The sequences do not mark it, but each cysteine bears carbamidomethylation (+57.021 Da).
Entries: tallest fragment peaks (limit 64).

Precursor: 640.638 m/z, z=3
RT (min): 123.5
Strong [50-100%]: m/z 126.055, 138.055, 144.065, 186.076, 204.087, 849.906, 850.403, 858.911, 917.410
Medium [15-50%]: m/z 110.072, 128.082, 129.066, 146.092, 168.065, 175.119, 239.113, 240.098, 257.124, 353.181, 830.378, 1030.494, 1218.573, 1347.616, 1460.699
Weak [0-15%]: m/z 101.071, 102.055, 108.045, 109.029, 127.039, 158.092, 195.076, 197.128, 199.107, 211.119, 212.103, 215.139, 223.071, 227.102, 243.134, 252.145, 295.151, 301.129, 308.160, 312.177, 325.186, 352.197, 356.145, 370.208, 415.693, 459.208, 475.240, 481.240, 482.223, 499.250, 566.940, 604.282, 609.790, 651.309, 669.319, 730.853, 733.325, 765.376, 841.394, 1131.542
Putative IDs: {"QQLESTISPEEYHR, carrying O-linked sugar of composition HexNAc1 (+203.079 Da) at an undetermined site": "90%"}
Precursor neutral mass: 1918.892 Da
Annotation:
101.071: a1
102.055: imm E
110.072: imm H
138.055: ox HexNAc fragment
144.065: ox HexNAc fragment
158.092: y1-17
168.065: ox HexNAc-2H2O
175.119: y1
186.076: ox HexNAc-H2O
197.128: internal TI-18
199.107: internal PE-28
204.087: ox HexNAc
215.139: internal TI
227.102: internal PE
239.113: b2-18
240.098: b2-17
243.134: internal LE
257.124: b2
295.151: y2-17
301.129: internal YH
312.177: y2
352.197: b3-18
353.181: b3-17
356.145: internal PEE
370.208: b3
415.693: y6^2
459.208: y7^2
475.240: y3
481.240: b4-18
482.223: b4-17
499.250: b4
604.282: y4
609.790: y10^2
669.319: b6-18
730.853: y12^2
733.325: y5
830.378: y6
858.911: Y0^2
917.410: y7
1030.494: y8
1131.542: y9
1218.573: y10
1347.616: y11
1460.699: y12

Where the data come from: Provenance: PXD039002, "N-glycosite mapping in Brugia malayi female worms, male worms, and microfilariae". In terms of species, the sample is from Brugia malayi. Recorded for this sample: material: whole worms; time: adult male; treatment: PNGase F deglycosylation in 18O water; extract: total tryptic peptides (no enrichment). Digestion of the proteins employed trypsin. What were the spectra measured on? Q Exactive.